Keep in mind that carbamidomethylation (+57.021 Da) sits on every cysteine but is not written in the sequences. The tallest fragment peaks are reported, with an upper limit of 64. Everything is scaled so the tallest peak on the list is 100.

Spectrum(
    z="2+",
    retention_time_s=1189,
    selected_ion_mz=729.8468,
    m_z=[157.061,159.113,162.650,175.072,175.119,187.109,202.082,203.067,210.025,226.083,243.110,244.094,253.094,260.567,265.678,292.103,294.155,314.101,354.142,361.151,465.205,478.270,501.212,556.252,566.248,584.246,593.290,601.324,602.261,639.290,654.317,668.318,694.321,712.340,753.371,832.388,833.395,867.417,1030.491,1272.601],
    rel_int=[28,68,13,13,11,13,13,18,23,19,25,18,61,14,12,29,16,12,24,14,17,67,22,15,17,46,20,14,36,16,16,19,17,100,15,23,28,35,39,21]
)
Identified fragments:
159.113 a2
187.109 b2
654.317 y5
753.371 y6
867.417 y7
1030.491 y8
1272.601 y10
Peptide: SVNQYNVENTYK 90%
Modified residues: none
Mass error: +0.3 ppm
Intensity explained: 20%
Bond coverage: 5 of 11
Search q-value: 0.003
Precursor neutral mass: 1457.679 Da

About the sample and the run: Cleaved with trypsin. The spectra were recorded with HCD fragmentation.